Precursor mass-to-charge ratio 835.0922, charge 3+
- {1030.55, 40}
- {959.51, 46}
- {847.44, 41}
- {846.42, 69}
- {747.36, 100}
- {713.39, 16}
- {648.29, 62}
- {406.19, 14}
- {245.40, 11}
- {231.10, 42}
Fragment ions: [(231.10, "b2"), (406.19, "y3"), (648.29, "y5"), (713.39, "b6"), (747.36, "y6"), (846.42, "y7"), (959.51, "y8"), (1030.55, "y9")]
Possible identities:
- TELQQINGFDDVLALVVNQC[Carbamidomethyl]AR | 90%
Elemental formula: C107H175N31O36S
Calculated monoisotopic mass: 2502.2537 Da
Error: +0.4 ppm
Bonds covered: 8 of 21
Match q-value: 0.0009
Measured neutral mass: 2502.255 Da
Order not shown by the fragments: T1-E2, L3-I6, N7-L13, N18-Q19, C20-R22

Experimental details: Recorded for this sample: organism: Medusavirus; material: purified virus particles; extract: whole virion proteins, tryptic digest; genome: AP018495. The proteins were cleaved with trypsin. The instrument in this experiment was Q Exactive Plus.